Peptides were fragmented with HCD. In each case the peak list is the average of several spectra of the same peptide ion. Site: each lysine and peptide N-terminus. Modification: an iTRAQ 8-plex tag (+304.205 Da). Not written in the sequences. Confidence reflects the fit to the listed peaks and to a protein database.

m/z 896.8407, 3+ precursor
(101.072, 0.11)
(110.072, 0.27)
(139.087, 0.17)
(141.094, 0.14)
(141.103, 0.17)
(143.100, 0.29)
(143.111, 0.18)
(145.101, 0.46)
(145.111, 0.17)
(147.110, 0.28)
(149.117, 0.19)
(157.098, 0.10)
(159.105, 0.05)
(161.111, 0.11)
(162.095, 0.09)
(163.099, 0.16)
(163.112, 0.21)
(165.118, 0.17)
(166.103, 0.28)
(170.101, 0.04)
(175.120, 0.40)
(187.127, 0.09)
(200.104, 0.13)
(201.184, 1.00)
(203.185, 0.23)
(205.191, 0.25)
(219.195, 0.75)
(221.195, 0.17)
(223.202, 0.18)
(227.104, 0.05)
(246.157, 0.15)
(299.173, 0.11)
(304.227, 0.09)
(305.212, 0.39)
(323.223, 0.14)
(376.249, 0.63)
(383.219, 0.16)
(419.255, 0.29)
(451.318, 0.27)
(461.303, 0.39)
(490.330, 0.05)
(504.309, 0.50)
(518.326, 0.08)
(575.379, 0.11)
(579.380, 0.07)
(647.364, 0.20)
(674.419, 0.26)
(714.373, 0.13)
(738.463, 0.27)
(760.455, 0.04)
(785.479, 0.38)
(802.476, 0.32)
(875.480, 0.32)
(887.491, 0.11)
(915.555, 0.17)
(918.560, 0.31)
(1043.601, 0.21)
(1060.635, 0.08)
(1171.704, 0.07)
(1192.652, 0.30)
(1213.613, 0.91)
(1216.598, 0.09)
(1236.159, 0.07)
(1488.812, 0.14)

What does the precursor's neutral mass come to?
2687.500 Da; that is (m/z − 1.00728) times 3.

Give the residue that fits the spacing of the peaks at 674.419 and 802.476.
Taking the difference yields 128.057, in agreement with glutamine (Q), residue mass 128.059.

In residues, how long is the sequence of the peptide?
20 residues long.

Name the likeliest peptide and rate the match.
AQVAQIAGKPSSEVSMIHAR
Match probability: 99%
Could also be: none

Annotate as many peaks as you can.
{"y1": 175.12, "y2": 246.16, "y3": 383.22, "y6": 714.37, "y11": 1213.61, "y14²⁺": 887.49, "b1": 376.25, "b2": 504.31, "b4": 674.42, "b5": 802.48, "b6": 915.56, "b8": 1043.60, "b9²⁺": 738.46, "a3": 575.38, "internal QVA": 299.17, "imm. Q": 101.07, "imm. H": 110.07, "tag ion": 305.21}

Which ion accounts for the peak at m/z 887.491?
Ion y14²⁺ is the peak at m/z 887.491: the last 14 residues (AGKPSSEVSMIHAR), charge 2+.

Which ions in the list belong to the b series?
b1, b2, b4, b5, b6, b8 and b9.

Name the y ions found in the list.
y1, y2, y3, y6, y11 and y14.

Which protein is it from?
Osmotically-inducible putative lipoprotein OsmE (osmE, P0ADB1), residues 46 to 65.